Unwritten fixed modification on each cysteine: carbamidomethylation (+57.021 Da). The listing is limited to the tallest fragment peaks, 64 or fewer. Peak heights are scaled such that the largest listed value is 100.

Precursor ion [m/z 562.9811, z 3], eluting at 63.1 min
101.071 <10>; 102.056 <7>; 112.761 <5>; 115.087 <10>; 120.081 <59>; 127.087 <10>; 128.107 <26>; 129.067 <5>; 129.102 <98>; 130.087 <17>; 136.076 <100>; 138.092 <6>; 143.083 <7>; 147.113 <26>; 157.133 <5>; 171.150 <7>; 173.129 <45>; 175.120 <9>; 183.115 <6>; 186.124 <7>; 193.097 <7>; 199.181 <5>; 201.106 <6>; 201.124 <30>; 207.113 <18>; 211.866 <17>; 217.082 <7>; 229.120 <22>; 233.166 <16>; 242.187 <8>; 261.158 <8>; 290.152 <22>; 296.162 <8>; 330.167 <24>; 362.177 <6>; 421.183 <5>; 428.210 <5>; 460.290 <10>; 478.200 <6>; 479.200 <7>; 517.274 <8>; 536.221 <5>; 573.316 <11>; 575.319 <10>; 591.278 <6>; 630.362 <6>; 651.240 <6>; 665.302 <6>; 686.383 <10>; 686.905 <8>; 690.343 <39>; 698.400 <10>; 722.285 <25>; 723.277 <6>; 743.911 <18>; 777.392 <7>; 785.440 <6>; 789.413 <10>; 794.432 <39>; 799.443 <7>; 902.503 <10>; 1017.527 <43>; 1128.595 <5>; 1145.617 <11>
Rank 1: VTDLLKDLVDN(+0.98)QGKK, 98%
PTMs: deamidation on N11
Precursor mass error: +0.9 ppm
Intensity explained: 46%
Taxon: Clostridioides difficile
Neutral mass: 1685.921 Da
Peaks accounted for:
101.071 <10> [imm. Q]; 102.056 <7> [none]; 112.761 <5> [none]; 115.087 <10> [none]; 120.081 <59> [none]; 127.087 <10> [none]; 128.107 <26> [none]; 129.067 <5> [none]; 129.102 <98> [y1-H2O]; 130.087 <17> [y1-NH3]; 136.076 <100> [none]; 138.092 <6> [none]; 143.083 <7> [none]; 147.113 <26> [y1]; 157.133 <5> [none]; 171.150 <7> [none]; 173.129 <45> [a2]; 175.120 <9> [none]; 183.115 <6> [b2-H2O]; 186.124 <7> [none]; 193.097 <7> [none]; 199.181 <5> [none]; 201.106 <6> [none]; 201.124 <30> [b2]; 207.113 <18> [none]; 211.866 <17> [none]; 217.082 <7> [none]; 229.120 <22> [none]; 233.166 <16> [none]; 242.187 <8> [none]; 261.158 <8> [none]; 290.152 <22> [none]; 296.162 <8> [none]; 330.167 <24> [int(TDL)]; 362.177 <6> [none]; 421.183 <5> [none]; 428.210 <5> [none]; 460.290 <10> [y4]; 478.200 <6> [none]; 479.200 <7> [none]; 517.274 <8> [none]; 536.221 <5> [none]; 573.316 <11> [y10++]; 575.319 <10> [y5]; 591.278 <6> [none]; 630.362 <6> [none]; 651.240 <6> [none]; 665.302 <6> [none]; 686.383 <10> [none]; 686.905 <8> [none]; 690.343 <39> [y6]; 698.400 <10> [none]; 722.285 <25> [none]; 723.277 <6> [none]; 743.911 <18> [y13++]; 777.392 <7> [none]; 785.440 <6> [b7]; 789.413 <10> [y7]; 794.432 <39> [y14++]; 799.443 <7> [none]; 902.503 <10> [y8]; 1017.527 <43> [y9]; 1128.595 <5> [y10-NH3]; 1145.617 <11> [y10]

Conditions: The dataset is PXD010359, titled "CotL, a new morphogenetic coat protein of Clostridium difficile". This one is from Clostridioides difficile 630. Protease: trypsin. Peptides were fragmented with HCD and the spectra were recorded on Q Exactive HF.